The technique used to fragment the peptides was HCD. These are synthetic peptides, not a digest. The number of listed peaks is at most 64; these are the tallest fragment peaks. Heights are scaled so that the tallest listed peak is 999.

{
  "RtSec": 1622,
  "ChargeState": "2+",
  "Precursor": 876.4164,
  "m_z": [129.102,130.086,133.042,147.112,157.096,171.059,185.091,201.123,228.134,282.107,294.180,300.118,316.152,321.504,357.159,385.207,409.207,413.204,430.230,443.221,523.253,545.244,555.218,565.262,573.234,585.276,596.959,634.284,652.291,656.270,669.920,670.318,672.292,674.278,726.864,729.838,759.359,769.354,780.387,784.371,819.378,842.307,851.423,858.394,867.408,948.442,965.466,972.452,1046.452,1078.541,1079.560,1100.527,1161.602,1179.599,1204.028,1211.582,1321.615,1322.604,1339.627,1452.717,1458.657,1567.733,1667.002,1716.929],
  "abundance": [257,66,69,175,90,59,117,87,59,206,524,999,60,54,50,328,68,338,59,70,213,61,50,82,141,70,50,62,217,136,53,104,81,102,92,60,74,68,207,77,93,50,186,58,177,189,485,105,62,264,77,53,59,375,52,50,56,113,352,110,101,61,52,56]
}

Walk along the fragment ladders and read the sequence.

The neutral mass is 1750.818 Da for the 2+ precursor at m/z 876.4164.

Series: y; read from: C-terminus; start: water plus a proton (19.018):
y1 147.112: +128.094 = K
y2 294.180: +147.068 = F
y3 409.207: +115.027 = D
y4 523.253: +114.046 = N
y5 652.291: +129.038 = E
y6 780.387: +128.096 = K
y7 851.423: +71.036 = A
y8 965.466: +114.043 = N
y9 1078.541: +113.075 = L/I
y10 1179.599: +101.058 = T
y11 1339.627: +160.028 = C(+57.02)
y12 1452.717: +113.090 = L/I
y13 1567.733: +115.016 = D
Remainder from the last y ion to MH+: 184.09 = tentatively P + S, order unknown

Here is the b series, read from the N-terminus and starting from a proton (1.007):
b2 185.091: +184.084 = tentatively P + S, order unknown
b3 300.118: +115.027 = D
b4 413.204: +113.086 = L/I
b5 573.234: +160.030 = C(+57.02)
b6 674.278: +101.044 = T
b 972.452: +298.174 = a gap of unknown composition
b 1100.527: +128.075 = K
b 1458.657: +358.130 = a gap of unknown composition
MH+ minus water minus the last b ion: 275.16 = tentatively F + K, order unknown

What the steps support is <184.084>DLC[+57.0215]TLNAKENDFK; they leave the rest open. Read L as L or I.

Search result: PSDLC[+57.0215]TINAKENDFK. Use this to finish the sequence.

The gap of 184.084 is PS, calculated 184.085.
The whole peptide comes to 1750.820 Da, against 1750.818 measured.

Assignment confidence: very high
Fragment annotation: 129.102 = y1-H2O; 130.086 = y1-NH3; 133.042 = Imm-C(cam); 147.112 = y1; 157.096 = a2; 185.091 = b2; 228.134 = internal IN; 282.107 = b3-H2O; 294.180 = y2; 300.118 = b3; 316.152 = internal SDL; 385.207 = a4; 409.207 = y3; 413.204 = b4; 443.221 = internal NAKE; 523.253 = y4; 555.218 = b5-H2O; 573.234 = b5; 634.284 = y5-H2O; 652.291 = y5; 656.270 = b6-H2O; 670.318 = y11(2+); 674.278 = b6; 726.864 = y12(2+); 729.838 = b13(2+); 769.354 = b7-H2O; 780.387 = y6; 784.371 = y13(2+); 819.378 = y14-NH3(2+); 851.423 = y7; 867.408 = precursor-H2O(2+); 948.442 = y8-NH3; 965.466 = y8; 972.452 = b9; 1078.541 = y9; 1100.527 = b10; 1161.602 = y10-H2O; 1179.599 = y10; 1211.582 = b11-H2O; 1321.615 = y11-H2O; 1322.604 = y11-NH3; 1339.627 = y11; 1452.717 = y12; 1458.657 = b13; 1567.733 = y13